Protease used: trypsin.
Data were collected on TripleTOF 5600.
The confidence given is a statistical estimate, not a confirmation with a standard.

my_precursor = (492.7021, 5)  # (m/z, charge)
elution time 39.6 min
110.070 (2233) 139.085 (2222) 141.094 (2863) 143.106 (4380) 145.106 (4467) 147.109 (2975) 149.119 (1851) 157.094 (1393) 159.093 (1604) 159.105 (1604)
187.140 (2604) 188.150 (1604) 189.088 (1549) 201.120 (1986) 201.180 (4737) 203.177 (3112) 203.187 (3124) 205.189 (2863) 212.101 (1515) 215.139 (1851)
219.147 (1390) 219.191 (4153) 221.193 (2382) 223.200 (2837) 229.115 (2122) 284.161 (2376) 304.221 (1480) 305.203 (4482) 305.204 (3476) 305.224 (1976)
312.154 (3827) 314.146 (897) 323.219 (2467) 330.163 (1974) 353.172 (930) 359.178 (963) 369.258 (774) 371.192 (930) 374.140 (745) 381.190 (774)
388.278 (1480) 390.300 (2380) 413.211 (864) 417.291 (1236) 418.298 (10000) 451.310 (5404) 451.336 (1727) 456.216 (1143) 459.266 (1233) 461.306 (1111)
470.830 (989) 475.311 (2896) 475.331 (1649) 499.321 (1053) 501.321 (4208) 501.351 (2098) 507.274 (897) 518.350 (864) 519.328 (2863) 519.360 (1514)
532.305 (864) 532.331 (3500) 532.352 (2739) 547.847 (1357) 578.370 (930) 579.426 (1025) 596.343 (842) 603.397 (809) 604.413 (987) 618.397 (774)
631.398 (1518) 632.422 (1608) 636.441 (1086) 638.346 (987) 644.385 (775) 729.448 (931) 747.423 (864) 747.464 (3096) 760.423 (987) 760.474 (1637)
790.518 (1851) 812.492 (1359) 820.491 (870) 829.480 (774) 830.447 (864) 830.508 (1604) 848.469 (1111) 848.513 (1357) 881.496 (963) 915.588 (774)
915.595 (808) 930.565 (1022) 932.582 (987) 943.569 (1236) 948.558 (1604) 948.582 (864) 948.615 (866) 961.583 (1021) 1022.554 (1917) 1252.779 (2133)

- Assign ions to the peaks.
  451.31 (y1), 470.83 (y3^2+), 578.37 (y5^2+), 1252.78 (y6), 418.30 (b1), 632.42 (b3), 747.46 (b4), 848.51 (b5), 961.58 (b6), 729.45 (b4-H2O), 830.51 (b5-H2O), 943.57 (b6-H2O), 390.30 (a1)

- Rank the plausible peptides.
  [iTRAQ8plex]-LTLDTIFVPNTGK[iTRAQ8plex]K[iTRAQ8plex] - 99%

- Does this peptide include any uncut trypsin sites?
  Cleavage was missed after K13, for a total of 1.

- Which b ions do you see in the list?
  b1, b3, b4, b5 and b6.